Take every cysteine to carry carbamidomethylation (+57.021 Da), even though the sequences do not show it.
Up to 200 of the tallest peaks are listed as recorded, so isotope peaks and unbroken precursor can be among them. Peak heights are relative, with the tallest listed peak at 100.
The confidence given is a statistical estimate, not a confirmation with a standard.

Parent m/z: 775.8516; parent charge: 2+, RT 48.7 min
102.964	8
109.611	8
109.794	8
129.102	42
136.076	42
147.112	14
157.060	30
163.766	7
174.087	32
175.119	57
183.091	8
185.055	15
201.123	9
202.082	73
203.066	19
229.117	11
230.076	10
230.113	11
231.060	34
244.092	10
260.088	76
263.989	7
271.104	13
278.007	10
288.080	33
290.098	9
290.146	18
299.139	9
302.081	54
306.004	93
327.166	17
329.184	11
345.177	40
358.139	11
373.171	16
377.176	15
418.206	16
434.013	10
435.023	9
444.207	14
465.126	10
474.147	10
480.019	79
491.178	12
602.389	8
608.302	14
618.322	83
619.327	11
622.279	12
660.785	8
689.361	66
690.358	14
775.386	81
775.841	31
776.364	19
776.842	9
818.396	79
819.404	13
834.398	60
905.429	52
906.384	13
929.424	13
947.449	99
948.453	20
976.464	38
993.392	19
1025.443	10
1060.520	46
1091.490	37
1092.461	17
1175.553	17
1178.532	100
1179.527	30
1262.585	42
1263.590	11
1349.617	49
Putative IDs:
1. NSSSDLEEASLQDR: almost certain, 99%
Chemical formula: C60H99N19O29
Precursor mass error: +2.0 ppm
Bond coverage: 11 of 13
Observed mass: 1549.689 Da
Stretches of unproven order: N1-S2, S10-L11
Explained peaks:
947.449 → y8
618.322 → y5
818.396 → y7
202.082 → b2
689.361 → y6
175.119 → y1
1349.617 → y12
1060.520 → y9
1262.585 → y11
174.087 → a2
948.453 → y8 13C
290.146 → y2
1175.553 → y10
418.206 → y3
185.055 → b2-NH3
444.207 → int(SLQD)
271.104 → b3-H2O
929.424 → y8-H2O
819.404 → y7 13C
491.178 → b5
1263.590 → y11 13C
358.139 → b4-H2O
619.327 → y5 13C
329.184 → int(SLQ)
474.147 → b5-NH3
290.098 → int(SSD)

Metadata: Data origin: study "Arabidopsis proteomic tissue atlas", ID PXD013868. Source organism: Arabidopsis thaliana. Sample details: strain: Columbia-0; genotype: wild type. The enzyme used for digestion was trypsin. Note that the data were acquired on Q Exactive HF with HCD fragmentation.